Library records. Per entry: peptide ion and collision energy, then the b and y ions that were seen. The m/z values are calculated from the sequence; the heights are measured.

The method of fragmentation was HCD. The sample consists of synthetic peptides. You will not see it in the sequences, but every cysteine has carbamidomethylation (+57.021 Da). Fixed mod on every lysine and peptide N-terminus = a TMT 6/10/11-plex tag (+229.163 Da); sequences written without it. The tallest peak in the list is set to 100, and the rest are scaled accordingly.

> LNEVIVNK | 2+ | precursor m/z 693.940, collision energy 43
343.254 48 b1+
376.276 39 y1+
457.297 34 b2+
490.319 49 y2+
586.340 100 b3+
589.387 42 y3+
685.408 72 b4+
702.471 25 y4+
798.492 38 b5+
801.540 9 y5+
897.561 11 b6+
930.582 3 y6+
1011.604 4 b7+
1044.625 6 y7+

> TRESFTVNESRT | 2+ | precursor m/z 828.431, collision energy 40
120.066 4 y1+
276.167 8 y2+
331.218 14 b1+
363.199 100 y3+
476.258 21 b6++
487.319 19 b2+
492.241 6 y4+
525.793 16 b7++
582.814 41 b8++
606.284 8 y5+
616.362 9 b3+
647.335 28 b9++
663.326 3 y11++
690.852 11 b10++
703.394 4 b4+
705.353 15 y6+
768.902 24 b11++
806.400 31 y7+
850.462 5 b5+
951.510 11 b6+
953.469 5 y8+
1040.501 14 y9+
1050.578 11 b7+
1164.621 16 b8+
1169.543 15 y10+
1293.664 17 b9+

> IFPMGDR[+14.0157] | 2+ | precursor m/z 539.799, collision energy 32
189.135 100 y1+
304.162 2 y2+
343.254 50 b1+
361.183 3 y3+
490.323 45 b2+
492.223 3 y4+
589.276 32 y5+
718.416 11 b4+
736.345 43 y6+
775.437 6 b5+
890.464 48 b6+

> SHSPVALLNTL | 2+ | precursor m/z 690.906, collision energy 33
233.150 7 y2+
347.193 3 y3+
369.211 20 b5++
404.729 100 b6++
454.261 5 b2+
461.271 48 b7++
517.813 7 b8++
541.293 10 b3+
574.835 5 b9++
625.359 2 b10++
737.414 5 b5+
808.451 11 b6+
921.536 10 b7+
1034.620 6 b8+
1148.662 2 b9+

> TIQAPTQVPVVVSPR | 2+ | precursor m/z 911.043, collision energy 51
175.119 25 y1+
272.172 18 y2+
331.218 100 b1+
359.204 7 y3+
444.302 47 b2+
458.272 4 y4+
557.341 3 y5+
572.361 63 b3+
625.367 1 y12++
643.398 34 b4+
740.450 1 b5+
753.462 7 y7+
841.498 4 b6+
852.530 1 y8+
969.557 4 b7+
1178.689 1 y11+

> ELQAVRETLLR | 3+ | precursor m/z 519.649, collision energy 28
175.119 93 y1+
288.203 5 y2+
359.213 12 b1+
394.243 2 y6++
401.287 5 y3+
443.777 6 y7++
463.785 16 b6++
472.297 10 b2+
479.296 3 y8++
502.335 19 y4+
528.306 16 b7++
578.830 22 b8++
599.867 21 y10++
600.355 24 b3+
631.377 20 y5+
635.372 73 b9++
671.393 21 b4+
691.914 100 b10++
770.461 21 b5+

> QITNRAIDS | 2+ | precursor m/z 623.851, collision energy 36
106.050 1 y1+
221.077 5 y2+
334.161 1 y3+
421.756 18 b5++
457.274 8 b6++
513.817 12 b7++
561.299 2 y5+
571.330 100 b8++
675.342 2 y6+
686.403 6 b4+
913.542 1 b6+

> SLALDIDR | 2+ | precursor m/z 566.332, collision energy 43
175.119 100 y1+
290.146 6 y2+
317.202 27 b1+
403.230 60 y3+
430.286 26 b2+
501.323 45 b3+
518.257 5 y4+
614.407 14 b4+
631.341 2 y5+
702.378 6 y6+
729.434 58 b5+
815.462 6 y7+
842.518 2 b6+
957.545 9 b7+

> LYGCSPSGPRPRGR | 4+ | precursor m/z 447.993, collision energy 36
175.119 24 y1+
232.140 7 y2+
243.151 2 y4++
265.828 2 y7+++
327.190 40 y9+++
343.254 88 b1+
356.200 13 y10+++
369.728 4 y6++
398.238 13 y7++
409.544 2 y11+++
428.551 2 y12+++
441.754 35 y8++
485.294 5 y4+
490.281 100 y9++
506.318 68 b2+
533.797 37 y10++
563.339 100 b3+
613.812 11 y11++
642.323 12 y12++
723.370 34 b4+
723.855 6 y13++
810.402 10 b5+

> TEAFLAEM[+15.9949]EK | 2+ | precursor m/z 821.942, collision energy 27
331.218 49 b1+
376.276 85 y1+
460.260 87 b2+
505.318 26 y2+
531.298 68 b3+
652.354 44 y3+
678.366 74 b4+
781.396 59 y4+
791.450 100 b5+
852.433 68 y5+
862.487 64 b6+
965.518 35 y6+
991.530 50 b7+
1112.586 26 y7+
1138.565 5 b8+
1183.623 29 y8+
1312.666 16 y9+

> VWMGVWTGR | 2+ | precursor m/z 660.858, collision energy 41
175.119 63 y1+
232.140 18 y2+
260.137 9 y4++
329.239 86 b1+
333.188 14 y3+
515.318 41 b2+
519.267 16 y4+
618.336 12 y5+
646.358 28 b3+
675.357 30 y6+
703.380 100 b4+
802.448 52 b5+
806.398 27 y7+
988.528 7 b6+
992.477 57 y8+
1089.575 2 b7+

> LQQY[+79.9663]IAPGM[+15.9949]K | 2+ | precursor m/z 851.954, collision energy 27
343.254 72 b1+
376.276 41 y1+
471.313 53 b2+
580.333 7 y3+
599.371 22 b3+
677.385 100 y4+
748.422 40 y5+
842.401 31 b4+
861.507 14 y6+
955.485 38 b5+
1026.522 87 b6+
1104.536 6 y7+
1232.595 5 y8+
1327.632 5 b9+

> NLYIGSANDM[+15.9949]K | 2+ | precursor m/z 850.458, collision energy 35
344.213 71 b1+
376.276 27 y1+
457.297 72 b2+
523.311 21 y2+
620.361 100 b3+
733.445 54 b4+
790.466 18 b5+
823.418 4 y5+
877.498 16 b6+
910.450 6 y6+
948.535 10 b7+
967.472 17 y7+
1062.578 11 b8+
1080.556 14 y8+
1177.605 46 b9+
1243.619 10 y9+

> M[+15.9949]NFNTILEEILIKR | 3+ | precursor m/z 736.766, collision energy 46
175.119 100 y1+
323.234 5 y3++
377.206 12 b1+
379.776 9 y4++
436.318 30 y5++
491.249 23 b2+
500.839 21 y6++
532.377 21 y2+
565.361 9 y7++
621.903 14 y8++
638.317 14 b3+
645.461 21 y3+
678.445 16 y9++
728.969 5 y10++
752.360 19 b4+
758.545 30 y4+
785.990 5 y11++
853.408 23 b5+
871.629 30 y5+
916.546 2 y13++
966.492 7 b6+
1000.672 37 y6+
1129.714 44 y7+
1242.798 58 y8+
1355.882 19 y9+
1456.930 9 y10+
1570.973 7 y11+